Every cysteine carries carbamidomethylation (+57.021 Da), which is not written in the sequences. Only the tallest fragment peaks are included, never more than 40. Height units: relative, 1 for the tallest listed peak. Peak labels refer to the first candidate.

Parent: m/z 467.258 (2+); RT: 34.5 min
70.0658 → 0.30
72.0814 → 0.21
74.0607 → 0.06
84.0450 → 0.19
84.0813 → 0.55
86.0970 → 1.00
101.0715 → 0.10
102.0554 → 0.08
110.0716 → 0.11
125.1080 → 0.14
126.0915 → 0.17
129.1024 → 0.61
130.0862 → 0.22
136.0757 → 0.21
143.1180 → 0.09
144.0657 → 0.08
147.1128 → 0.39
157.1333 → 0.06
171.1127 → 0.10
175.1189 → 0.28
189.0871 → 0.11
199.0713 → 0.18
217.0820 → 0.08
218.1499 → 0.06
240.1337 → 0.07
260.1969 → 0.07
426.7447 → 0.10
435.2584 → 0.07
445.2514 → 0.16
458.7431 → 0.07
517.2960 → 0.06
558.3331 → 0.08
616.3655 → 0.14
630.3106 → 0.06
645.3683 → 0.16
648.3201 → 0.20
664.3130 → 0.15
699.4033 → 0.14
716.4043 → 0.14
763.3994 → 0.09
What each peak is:
- 147.1128: y1
- 260.1969: y2
- 517.2960: y4
- 616.3655: y5
- 763.3994: y6
- 171.1127: b1
- 129.1024: y1-H2O
- 130.0862: y1-NH3
- 699.4033: y6-CH4SO
- 143.1180: a1
- 435.2584: precursor-CH4SO++
- 458.7431: precursor-NH3++
- 72.0814: V immonium
- 84.0450: E-H2O immonium
- 84.0813: K-NH3 immonium
- 86.0970: L/I immonium
- 101.0715: Q immonium
- 102.0554: E immonium
Best match: [Acetyl]-KM[Oxidation]VEQLK [90%]
Formula: C40H72N10O13S; Monoisotopic mass: 932.5001 Da; Intensity explained: 59%; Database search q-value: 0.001; Species: Mus musculus; Precursor neutral mass: 932.501 Da

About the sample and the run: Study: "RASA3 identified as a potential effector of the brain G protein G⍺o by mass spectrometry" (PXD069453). This sample is of Mus musculus origin. Sample details: material: whole brain lysate immunoprecipitate; treatment: anti-Gαo IP, GDP; dose: 100 µM nucleotide; extract: gel plug in-gel tryptic digest. Protease used: trypsin. Instrument and fragmentation method: Q Exactive Plus, HCD.